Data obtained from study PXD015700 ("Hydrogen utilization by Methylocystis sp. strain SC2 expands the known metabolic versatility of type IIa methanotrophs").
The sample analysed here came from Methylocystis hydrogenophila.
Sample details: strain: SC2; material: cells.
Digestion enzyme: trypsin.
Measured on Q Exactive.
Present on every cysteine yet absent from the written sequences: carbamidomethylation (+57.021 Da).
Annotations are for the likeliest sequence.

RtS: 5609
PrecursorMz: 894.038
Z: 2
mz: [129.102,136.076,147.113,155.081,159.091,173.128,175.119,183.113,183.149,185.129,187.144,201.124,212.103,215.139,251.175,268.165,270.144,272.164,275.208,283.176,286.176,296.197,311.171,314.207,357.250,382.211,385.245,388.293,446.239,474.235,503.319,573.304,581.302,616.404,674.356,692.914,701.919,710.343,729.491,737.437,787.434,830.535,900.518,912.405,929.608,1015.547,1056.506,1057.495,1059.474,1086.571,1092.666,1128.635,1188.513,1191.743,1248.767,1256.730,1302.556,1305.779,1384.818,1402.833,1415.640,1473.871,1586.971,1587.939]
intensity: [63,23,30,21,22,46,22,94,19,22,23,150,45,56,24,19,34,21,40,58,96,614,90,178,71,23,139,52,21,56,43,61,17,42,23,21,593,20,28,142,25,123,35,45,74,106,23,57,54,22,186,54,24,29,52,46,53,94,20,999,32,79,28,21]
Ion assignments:
147.113: y1 +K
275.208: y2 +K
388.293: y3 +I
503.319: y4 +D
616.404: y5 +L
729.491: y6 +L
830.535: y7 +T
929.608: y8 +V
1092.666: y9 +Y
1191.743: y10 +V
1248.767: y11 +G
1305.779: y12 +G
1402.833: y13 +P
701.919: y13 2+
1473.871: y14 +A
737.437: y14 2+
201.124: b2 +VT
314.207: b3 +L
385.245: b4 +A
129.102: y1-H2O
1384.818: y13-H2O
692.914: y13-H2O 2+
183.113: b2-H2O
296.197: b3-H2O
173.128: a2
357.250: a4
155.081: PG internal
185.129: LA internal
187.144: TL-CO internal
212.103: PGG internal
215.139: TL internal
268.165: TLA-H2O internal
286.176: TLA internal
311.171: PGGV internal
474.235: PGGVY internal
573.304: PGGVYV internal
136.076: imm. Y
Suggested sequence: VTLAPGGVYVTLLDIKK
Assignment confidence: near certain
Calculated mass: 1786.0604 Da
Matched intensity: 83%
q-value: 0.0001
From protein: Copper chaperone PCu(A)C (F7D13_15355, A0ABX6EN09)
Location: 106-122
Order not shown by the fragments: V1-T2